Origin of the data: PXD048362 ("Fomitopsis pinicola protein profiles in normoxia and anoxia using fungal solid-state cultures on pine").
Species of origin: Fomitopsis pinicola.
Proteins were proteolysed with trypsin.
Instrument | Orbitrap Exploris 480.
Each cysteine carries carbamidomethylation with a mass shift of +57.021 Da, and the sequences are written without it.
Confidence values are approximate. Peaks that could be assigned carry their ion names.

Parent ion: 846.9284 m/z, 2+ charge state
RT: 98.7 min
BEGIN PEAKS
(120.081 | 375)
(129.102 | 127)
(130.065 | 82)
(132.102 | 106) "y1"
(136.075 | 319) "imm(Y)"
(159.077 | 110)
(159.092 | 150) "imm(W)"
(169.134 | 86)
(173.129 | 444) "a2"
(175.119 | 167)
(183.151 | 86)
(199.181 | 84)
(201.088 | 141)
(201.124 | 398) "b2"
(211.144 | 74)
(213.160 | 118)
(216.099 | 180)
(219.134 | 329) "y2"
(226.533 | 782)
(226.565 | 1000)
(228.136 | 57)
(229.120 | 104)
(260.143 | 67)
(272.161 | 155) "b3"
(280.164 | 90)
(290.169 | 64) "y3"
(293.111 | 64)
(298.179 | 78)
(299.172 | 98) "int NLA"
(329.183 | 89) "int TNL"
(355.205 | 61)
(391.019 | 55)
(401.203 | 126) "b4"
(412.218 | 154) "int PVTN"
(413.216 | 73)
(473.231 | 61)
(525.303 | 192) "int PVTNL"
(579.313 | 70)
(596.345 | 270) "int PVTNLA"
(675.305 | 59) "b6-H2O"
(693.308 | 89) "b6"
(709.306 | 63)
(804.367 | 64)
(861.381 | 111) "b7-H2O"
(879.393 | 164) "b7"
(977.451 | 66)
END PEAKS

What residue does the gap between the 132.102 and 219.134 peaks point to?
A gap of 87.032 fits serine (S), residue mass 87.032.

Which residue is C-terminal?
Leucine or isoleucine, i.e. L/I.

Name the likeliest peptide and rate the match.
TVAEYEWPVTNLASL
ID confidence: 99%

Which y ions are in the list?
y1, y2 and y3.

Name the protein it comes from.
Glucose-6-phosphate 1-dehydrogenase (DAEQUDRAFT_192566, A0A165U5I0, Daedalea quercina), residues 503 to 517 (other genes whose proteins hold it: 1).

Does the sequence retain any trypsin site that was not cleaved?
Zero missed sites.